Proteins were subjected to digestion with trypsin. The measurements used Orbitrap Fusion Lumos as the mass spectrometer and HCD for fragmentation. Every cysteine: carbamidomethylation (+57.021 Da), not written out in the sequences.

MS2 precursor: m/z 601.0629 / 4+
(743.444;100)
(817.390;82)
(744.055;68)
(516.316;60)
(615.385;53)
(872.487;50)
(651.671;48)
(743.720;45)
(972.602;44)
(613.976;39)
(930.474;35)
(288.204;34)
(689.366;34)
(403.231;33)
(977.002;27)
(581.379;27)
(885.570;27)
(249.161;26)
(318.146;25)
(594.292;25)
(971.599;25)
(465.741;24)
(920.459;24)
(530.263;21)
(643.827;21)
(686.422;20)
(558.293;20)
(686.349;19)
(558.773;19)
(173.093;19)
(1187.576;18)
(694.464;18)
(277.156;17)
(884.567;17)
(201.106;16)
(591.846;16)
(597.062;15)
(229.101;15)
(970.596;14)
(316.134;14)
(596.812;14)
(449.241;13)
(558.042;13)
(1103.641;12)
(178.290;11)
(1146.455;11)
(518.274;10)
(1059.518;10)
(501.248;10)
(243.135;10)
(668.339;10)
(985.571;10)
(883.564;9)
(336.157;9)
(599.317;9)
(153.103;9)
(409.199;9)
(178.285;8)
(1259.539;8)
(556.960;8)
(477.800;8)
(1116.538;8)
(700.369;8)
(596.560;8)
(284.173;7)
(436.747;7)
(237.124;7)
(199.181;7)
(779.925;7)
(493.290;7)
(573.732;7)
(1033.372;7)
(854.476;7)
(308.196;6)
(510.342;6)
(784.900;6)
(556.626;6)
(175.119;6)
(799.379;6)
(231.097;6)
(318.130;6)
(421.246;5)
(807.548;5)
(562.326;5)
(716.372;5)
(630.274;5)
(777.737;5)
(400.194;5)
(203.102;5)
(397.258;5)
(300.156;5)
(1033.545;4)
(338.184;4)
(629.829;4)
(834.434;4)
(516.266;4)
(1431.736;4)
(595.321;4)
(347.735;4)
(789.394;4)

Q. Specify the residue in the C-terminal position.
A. Lysine, K.

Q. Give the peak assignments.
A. 284.173 y2, 397.258 y3, 510.342 y4, 581.379 y5, 694.464 y6, 347.735 y6^2, 807.548 y7, 1431.736 y12, 716.372 y12^2, 784.900 y13^2, 834.434 y14^2, 556.626 y14^3, 920.459 y16^2, 613.976 y16^3, 977.002 y17^2, 651.671 y17^3, 1033.545 y18^2, 689.366 y18^3, 743.720 y19^3, 558.042 y19^4, 173.093 b2, 336.157 b3, 449.241 b4, 562.326 b5, 318.146 b3-H2O, 421.246 a4, 596.560 precursor-H2O^4, 596.812 precursor-NH3^4, 556.960 y14^3 13C, 558.293 y19^4 13C, 597.062 precursor-NH3^4 13C, 744.055 y19^3 13C

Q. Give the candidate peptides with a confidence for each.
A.
  ATYLIGDVHGCYDELIALLHK (0.99)
Probably co-isolated: ERAEISMLEGAVLDIR [z=3] - 175.119 y1, 288.204 y2, 403.231 y3, 516.316 y4, 599.317 b5, 615.385 y5, 686.349 b6, 686.422 y6, 743.444 y7, 817.390 b7, 872.487 y8, 930.474 b8, 985.571 y9, 1059.518 b9, 1116.538 b10, 1187.576 b11